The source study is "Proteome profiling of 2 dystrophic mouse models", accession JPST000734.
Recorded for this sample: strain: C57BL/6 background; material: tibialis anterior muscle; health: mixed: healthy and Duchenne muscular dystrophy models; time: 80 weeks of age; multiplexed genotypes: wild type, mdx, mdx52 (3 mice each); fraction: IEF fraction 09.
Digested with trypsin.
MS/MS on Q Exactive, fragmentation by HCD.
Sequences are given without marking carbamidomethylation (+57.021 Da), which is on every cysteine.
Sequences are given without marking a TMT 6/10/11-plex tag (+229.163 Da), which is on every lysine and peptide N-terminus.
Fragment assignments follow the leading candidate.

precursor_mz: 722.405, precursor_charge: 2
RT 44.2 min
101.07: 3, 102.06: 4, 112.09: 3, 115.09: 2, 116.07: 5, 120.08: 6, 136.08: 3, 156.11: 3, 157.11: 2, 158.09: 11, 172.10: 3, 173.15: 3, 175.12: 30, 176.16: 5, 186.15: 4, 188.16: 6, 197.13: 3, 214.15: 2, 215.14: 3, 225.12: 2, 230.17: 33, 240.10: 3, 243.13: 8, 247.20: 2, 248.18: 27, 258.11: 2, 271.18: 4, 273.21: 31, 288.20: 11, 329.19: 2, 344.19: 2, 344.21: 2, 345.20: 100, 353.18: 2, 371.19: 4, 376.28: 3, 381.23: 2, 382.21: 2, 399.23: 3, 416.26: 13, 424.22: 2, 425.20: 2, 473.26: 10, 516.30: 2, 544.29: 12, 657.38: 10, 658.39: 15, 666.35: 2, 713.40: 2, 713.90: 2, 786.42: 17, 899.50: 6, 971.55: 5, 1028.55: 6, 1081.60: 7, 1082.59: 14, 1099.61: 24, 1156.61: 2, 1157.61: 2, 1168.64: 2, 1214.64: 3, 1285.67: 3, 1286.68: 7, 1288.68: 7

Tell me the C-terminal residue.
The residue is arginine (R).

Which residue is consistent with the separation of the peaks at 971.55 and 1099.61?
The peaks are 128.06 apart, matching glutamine (Q) with residue mass 128.06.

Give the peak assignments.
175.12 = y1+ | 288.20 = y2+ | 416.26 = y3+ | 658.39 = y5+ | 971.55 = y8+ | 1099.61 = y9+ | 345.20 = b1+ | 473.26 = b2+ | 544.29 = b3+ | 657.38 = b4+ | 786.42 = b5+ | 899.50 = b6+ | 1028.55 = b7+ | 1156.61 = b8+ | 157.11 = y1-H2O+ | 158.09 = y1-NH3+ | 271.18 = y2-NH3+ | 399.23 = y3-NH3+ | 1081.60 = y9-H2O+ | 1082.59 = y9-NH3+ | 516.30 = a3+ | 713.40 = parent-H2O++ | 713.90 = parent-NH3++ | 215.14 = int(LE-CO) | 225.12 = int(LE-H2O) | 240.10 = int(EQ-H2O) | 243.13 = int(LE) | 258.11 = int(EQ) | 353.18 = int(LEQ-H2O) | 371.19 = int(LEQ) | 101.07 = imm. Q | 102.06 = imm. E | 112.09 = imm. R-NH3 | 230.17 = cleaved tag | 1157.61 = b8+ isotope

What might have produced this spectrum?
N(deam)QALELEQLR
Posterior probability: 99%
Other candidates: n/a

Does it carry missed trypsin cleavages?
It has none.